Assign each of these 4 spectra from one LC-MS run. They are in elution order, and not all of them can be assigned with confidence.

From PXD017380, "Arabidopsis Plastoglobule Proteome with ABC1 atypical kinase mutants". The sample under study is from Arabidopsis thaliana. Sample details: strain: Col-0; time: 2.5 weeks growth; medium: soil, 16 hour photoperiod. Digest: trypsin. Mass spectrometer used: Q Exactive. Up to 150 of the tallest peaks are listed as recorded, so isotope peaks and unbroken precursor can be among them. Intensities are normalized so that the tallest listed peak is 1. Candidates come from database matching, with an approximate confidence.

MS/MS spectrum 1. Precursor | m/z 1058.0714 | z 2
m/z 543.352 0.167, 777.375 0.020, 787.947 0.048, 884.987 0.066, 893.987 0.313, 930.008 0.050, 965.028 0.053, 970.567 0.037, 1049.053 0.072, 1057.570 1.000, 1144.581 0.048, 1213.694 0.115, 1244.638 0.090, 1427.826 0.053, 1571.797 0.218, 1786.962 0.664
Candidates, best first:
* GQAAPDFTLKDQNGKPVSLK selected as M+1 (highly likely, 90%)
Modifications: none; Calculated monoisotopic mass: 2113.1168 Da; Precursor neutral mass: 2114.128 Da (M+1 peak)
Peak identities:
* 1057.570 = precursor 2+
* 1786.962 = y16
* 893.987 = y16 2+
* 1571.797 = b15
* 543.352 = y5
* 1213.694 = y11
* 1049.053 = precursor-NH3 2+
* 884.987 = y16-H2O 2+
* 1427.826 = y13
* 965.028 = y18 2+
* 787.947 = y14 2+
* 1144.581 = b11
* 970.567 = y9
* 777.375 = b15-H2O 2+

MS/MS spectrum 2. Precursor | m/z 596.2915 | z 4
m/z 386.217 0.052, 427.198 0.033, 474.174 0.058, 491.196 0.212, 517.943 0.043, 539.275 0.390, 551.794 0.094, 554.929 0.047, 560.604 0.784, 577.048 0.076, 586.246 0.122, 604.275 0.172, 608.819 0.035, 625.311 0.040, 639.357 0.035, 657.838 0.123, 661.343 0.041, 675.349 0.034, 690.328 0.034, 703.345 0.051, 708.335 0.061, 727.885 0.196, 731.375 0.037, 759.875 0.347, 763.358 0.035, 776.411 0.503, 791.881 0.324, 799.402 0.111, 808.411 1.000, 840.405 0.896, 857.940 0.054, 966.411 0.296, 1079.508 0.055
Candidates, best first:
* M[Oxidation]GTNALVPGFEMGIRDM[Dioxidation]KPGGR (less likely, 20%)
* M[Oxidation]GTNALVPGFEM[Dioxidation]GIRDMKPGGR (less likely, 15%)
* other (more likely than not, 65%)
Precursor neutral mass: 2381.137 Da
Peak identities (top candidate):
* 840.405 = y15 2+
* 560.604 = y15 3+
* 791.881 = y14 2+
* 491.196 = b5
* 604.275 = b6
* 474.174 = b5-NH3
* 386.217 = y4
* 703.345 = b7
* 625.311 = y11 2+
* 763.358 = y13 2+
* 675.349 = a7

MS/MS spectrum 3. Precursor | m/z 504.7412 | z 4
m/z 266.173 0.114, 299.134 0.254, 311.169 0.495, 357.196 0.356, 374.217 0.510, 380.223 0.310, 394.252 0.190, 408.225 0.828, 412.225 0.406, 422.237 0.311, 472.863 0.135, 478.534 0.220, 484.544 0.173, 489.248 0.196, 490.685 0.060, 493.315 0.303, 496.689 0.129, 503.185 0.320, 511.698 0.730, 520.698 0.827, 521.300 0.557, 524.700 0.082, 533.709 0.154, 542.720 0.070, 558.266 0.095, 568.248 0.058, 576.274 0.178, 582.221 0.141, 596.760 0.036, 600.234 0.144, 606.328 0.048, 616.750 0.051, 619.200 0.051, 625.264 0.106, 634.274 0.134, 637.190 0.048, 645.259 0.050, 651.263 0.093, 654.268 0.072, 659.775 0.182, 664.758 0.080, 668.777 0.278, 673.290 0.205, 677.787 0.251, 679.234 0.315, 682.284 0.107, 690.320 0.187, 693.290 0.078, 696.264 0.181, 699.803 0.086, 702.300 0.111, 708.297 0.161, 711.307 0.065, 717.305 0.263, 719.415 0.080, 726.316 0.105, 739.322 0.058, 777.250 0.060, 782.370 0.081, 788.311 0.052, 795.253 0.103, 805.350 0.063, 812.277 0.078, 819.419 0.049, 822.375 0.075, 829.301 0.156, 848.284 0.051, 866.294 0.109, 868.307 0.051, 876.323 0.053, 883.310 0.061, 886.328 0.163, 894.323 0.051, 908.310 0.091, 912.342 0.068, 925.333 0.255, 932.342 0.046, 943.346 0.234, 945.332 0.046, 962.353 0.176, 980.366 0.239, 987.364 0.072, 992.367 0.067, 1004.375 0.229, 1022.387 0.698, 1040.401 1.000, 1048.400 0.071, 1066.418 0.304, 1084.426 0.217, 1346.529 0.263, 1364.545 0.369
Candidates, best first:
* VGGPPLPSGGLPGTDNSDQAR + an aluminium ion in place of three protons (+23.958 Da) (site open) (highly likely, 90%)
Precursor neutral mass: 2014.936 Da
Peak identities:
* 408.225 = b5
* 521.300 = b6
* 374.217 = y3
* 311.169 = b4
* 357.196 = y3-NH3
* 1066.418 = y10-H2O
* 493.315 = a6
* 299.134 = PSGG internal
* 1084.426 = y10
* 673.290 = y6-NH3
* 489.248 = y4
* 690.320 = y6
* 576.274 = y5
* 829.301 = y7
* 533.709 = y10-H2O 2+
* 558.266 = y5-H2O
* 699.803 = y14 2+
* 812.277 = y7-NH3
* 987.364 = y9
* 542.720 = y10 2+
* 912.342 = y8-H2O
* 739.322 = y15-H2O 2+

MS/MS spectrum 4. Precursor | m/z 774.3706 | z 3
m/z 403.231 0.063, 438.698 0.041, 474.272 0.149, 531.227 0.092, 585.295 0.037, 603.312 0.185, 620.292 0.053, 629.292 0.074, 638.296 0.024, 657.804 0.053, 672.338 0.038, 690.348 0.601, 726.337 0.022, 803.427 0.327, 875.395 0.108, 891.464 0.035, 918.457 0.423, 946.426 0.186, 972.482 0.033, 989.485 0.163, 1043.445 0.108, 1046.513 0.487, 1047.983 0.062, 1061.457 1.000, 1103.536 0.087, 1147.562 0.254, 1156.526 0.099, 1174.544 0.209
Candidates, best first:
* LLGASFFDADLTGADLSEADLR + an aluminium ion in place of three protons (+23.958 Da) (site open) (highly likely, 90%)
Precursor neutral mass: 2320.090 Da
Peak identities:
* 1061.457 = b10
* 690.348 = y6
* 1046.513 = y10
* 918.457 = y8
* 803.427 = y7
* 1147.562 = y11
* 1174.544 = b11
* 946.426 = b9
* 603.312 = y5
* 989.485 = y9
* 474.272 = y4
* 875.395 = b8
* 1043.445 = b10-H2O
* 1156.526 = b11-H2O
* 403.231 = y3
* 1047.983 = y20 2+
* 672.338 = y6-H2O
* 585.295 = y5-H2O
* 972.482 = y9-NH3